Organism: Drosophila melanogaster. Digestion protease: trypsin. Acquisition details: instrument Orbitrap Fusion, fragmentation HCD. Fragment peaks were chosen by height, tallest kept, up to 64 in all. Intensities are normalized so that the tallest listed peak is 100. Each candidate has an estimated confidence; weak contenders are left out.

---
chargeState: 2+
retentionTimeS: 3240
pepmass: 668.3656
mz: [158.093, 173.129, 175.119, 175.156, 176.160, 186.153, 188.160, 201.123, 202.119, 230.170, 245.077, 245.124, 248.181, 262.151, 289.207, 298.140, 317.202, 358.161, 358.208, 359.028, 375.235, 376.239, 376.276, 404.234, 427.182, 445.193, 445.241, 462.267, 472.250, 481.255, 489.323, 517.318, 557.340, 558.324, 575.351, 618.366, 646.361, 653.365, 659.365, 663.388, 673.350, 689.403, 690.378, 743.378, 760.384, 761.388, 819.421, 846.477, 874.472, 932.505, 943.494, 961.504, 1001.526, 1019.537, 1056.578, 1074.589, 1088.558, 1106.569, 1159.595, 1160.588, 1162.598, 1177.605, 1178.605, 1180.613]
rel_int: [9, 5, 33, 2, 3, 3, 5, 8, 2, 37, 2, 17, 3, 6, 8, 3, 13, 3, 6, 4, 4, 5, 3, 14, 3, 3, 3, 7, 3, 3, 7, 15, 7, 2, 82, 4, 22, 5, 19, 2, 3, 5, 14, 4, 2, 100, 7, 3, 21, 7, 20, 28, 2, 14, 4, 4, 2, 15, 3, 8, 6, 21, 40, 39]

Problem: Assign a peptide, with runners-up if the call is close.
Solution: [TMT6plex]-SSLEDLSLSR, 90%

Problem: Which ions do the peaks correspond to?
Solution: 761.39 (b5) | 575.35 (y5) | 230.17 (whole tag) | 175.12 (y1) | 961.50 (b7) | 646.36 (b4) | 874.47 (b6) | 943.49 (b7-H2O) | 659.37 (precursor-H2O^2) | 245.12 (y2-NH3) | 517.32 (b3) | 404.23 (b2) | 690.38 (y6) | 1019.54 (y9) | 317.20 (b1) | 158.09 (y1-NH3) | 201.12 (int. SL) | 289.21 (a1) | 819.42 (y7) | 932.51 (y8) | 489.32 (a3) | 557.34 (y5-H2O) | 462.27 (y4) | 262.15 (y2) | 358.21 (y3-NH3) | 376.24 (a2) | 173.13 (int. SL-CO) | 1074.59 (b8) | 743.38 (b5-H2O) | 375.24 (y3) | 618.37 (a4) | 1056.58 (b8-H2O) | 445.19 (int. SLED) | 445.24 (y4-NH3) | 846.48 (a6) | 673.35 (y6-NH3) | 358.16 (int. LED) | 558.32 (y5-NH3) | 245.08 (int. ED) | 1001.53 (y9-H2O)

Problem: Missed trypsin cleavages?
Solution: There are none.